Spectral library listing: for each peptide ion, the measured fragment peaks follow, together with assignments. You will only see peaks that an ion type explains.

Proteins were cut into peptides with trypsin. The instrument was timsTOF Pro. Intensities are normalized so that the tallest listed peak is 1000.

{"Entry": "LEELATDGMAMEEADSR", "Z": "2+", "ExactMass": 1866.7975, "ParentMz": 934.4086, "mz_values": [372.175, 377.180, 401.206, 448.212, 457.268, 485.262, 528.300, 556.295, 577.266, 639.326, 657.347, 688.284, 706.297, 748.820, 754.362, 772.379, 811.383, 829.392, 837.341, 908.376, 925.397, 960.435, 1039.405, 1096.436, 1162.504, 1211.469, 1312.521, 1383.556, 1625.684, 1867.807], "intensity_values": [374, 163, 48, 125, 155, 249, 127, 209, 55, 73, 200, 58, 403, 97, 141, 106, 91, 48, 206, 449, 235, 74, 241, 439, 42, 339, 403, 176, 207, 1000], "label": ["b3", "y3", "internal LATD", "y4", "a4", "b4", "a5", "b5", "y5", "b6-H2O", "b6", "y6-H2O", "y6", "y14++", "b7-H2O", "b7", "b8-H2O", "b8", "y7", "y8", "precursor-H2O++", "b9", "y9", "y10", "b11", "y11", "y12", "y13", "y15", "precursor"]}
Confidence in the match: very high

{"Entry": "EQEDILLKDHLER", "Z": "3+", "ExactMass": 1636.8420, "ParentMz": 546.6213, "mz_values": [229.117, 241.082, 358.162, 399.215, 417.245, 494.273, 554.305, 568.838, 652.306, 669.330, 690.880, 780.400, 797.424, 892.490, 910.510, 1023.590], "intensity_values": [39, 55, 82, 169, 135, 129, 782, 54, 104, 743, 47, 197, 1000, 160, 739, 464], "label": ["internal DI", "b2-NH3", "internal EDI", "y6++", "y3", "internal LKDH", "y4", "y9++", "y5-NH3", "y5", "y11++", "y6-NH3", "y6", "y7-H2O", "y7", "y8"]}
Confidence in the match: very high

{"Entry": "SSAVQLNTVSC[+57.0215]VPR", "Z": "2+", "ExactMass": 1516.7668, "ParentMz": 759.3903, "mz_values": [246.108, 402.201, 531.272, 578.293, 586.324, 587.308, 618.301, 717.373, 800.404, 818.414, 882.484, 932.458, 1028.512, 1045.552, 1173.616], "intensity_values": [95, 88, 268, 127, 420, 81, 464, 108, 204, 205, 123, 1000, 79, 293, 478], "label": ["b3", "internal NTVS", "y4", "y10-H2O++", "b6", "y10++", "y5", "y6", "y7-H2O", "y7", "b9-H2O", "y8", "y9-NH3", "y9", "y10"]}
Confidence in the match: very high